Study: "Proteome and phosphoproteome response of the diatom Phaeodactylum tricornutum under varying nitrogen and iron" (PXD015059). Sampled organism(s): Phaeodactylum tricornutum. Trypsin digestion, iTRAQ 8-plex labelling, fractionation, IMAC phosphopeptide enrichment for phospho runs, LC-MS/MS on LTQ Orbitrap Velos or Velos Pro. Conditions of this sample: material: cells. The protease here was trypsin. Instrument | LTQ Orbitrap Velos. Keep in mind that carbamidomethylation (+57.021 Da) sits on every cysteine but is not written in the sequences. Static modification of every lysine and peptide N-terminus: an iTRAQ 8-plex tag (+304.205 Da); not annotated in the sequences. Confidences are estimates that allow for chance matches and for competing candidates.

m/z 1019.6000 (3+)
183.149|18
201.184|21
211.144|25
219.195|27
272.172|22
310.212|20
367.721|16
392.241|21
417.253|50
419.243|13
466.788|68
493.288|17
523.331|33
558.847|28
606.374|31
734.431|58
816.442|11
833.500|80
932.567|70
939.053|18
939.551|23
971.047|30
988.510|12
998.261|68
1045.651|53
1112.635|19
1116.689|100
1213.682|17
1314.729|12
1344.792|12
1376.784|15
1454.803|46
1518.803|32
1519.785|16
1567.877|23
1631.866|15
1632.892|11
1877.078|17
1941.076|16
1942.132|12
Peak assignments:
272.172: y2 +PR
419.243: y3 +F
1112.635: y6 +NKF
1213.682: y7 +T
1314.729: y8 +T
1518.803: y10 +GM[Oxidation]
1631.866: y11 +I
816.442: y11^2
1941.076: y14 +PIV
971.047: y14^2
392.241: b1 +S
493.288: b2 +T
606.374: b3 +I
734.431: b4 +Q
833.500: b5 +V
932.567: b6 +V
1045.651: b7 +L
1116.689: b8 +A
1454.803: y10-CH4SO
1567.877: y11-CH4SO
1877.078: y14-CH4SO
998.261: prec-CH4SO^3
183.149: PI-CO internal
211.144: PI internal
310.212: PIV internal
Possible sequences:
1. STIQVVLAPIVIGM[Oxidation]TTNKFFPR | firm
Modified residues: oxidation on M14; Molecular formula: C127[13C]14H234N34[15N]2O36S; Mass error: +2.1 ppm; Explained intensity: 70%; Bond coverage: 15 of 21; Protein match: Uncharacterized protein (PHATRDRAFT_3046, B7FWQ7); Location: 163-184; Neutral mass: 3055.778 Da